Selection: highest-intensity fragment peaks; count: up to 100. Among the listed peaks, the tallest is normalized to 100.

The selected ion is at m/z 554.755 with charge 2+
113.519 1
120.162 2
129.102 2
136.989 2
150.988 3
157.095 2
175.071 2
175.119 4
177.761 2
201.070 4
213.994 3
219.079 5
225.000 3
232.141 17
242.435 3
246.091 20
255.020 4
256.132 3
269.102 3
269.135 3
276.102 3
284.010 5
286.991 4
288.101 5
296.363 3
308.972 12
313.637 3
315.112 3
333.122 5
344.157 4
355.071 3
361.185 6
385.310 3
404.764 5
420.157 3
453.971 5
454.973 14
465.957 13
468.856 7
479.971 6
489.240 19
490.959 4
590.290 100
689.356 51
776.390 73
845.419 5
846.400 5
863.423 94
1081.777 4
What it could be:
- GGMSSVTQEGR	99%
Elemental formula: C42H73N15O18S | Monoisotopic mass: 1107.4979 Da | Protein match: Trafficking protein particle complex subunit 12 (TRAPPC12, Q8WVT3) | Location: 523-533 | Species: Homo sapiens
Peak annotations: 590.290 y(5)+, 863.423 y(8)+, 776.390 y(7)+, 689.356 y(6)+, 246.091 b(3)+, 489.240 y(4)+, 232.141 y(2)+, 361.185 y(3)+, 219.079 internal MS, 333.122 b(4)+, 846.400 y(8)-NH3+, 845.419 y(8)-H2O+, 175.119 y(1)+, 201.070 internal MS-H2O, 344.157 y(3)-NH3+, 276.102 internal GMS, 420.157 b(5)+, 315.112 b(4)-H2O+, 175.071 internal SS

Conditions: Organism of origin: Homo sapiens. Fragmentation was done with HCD.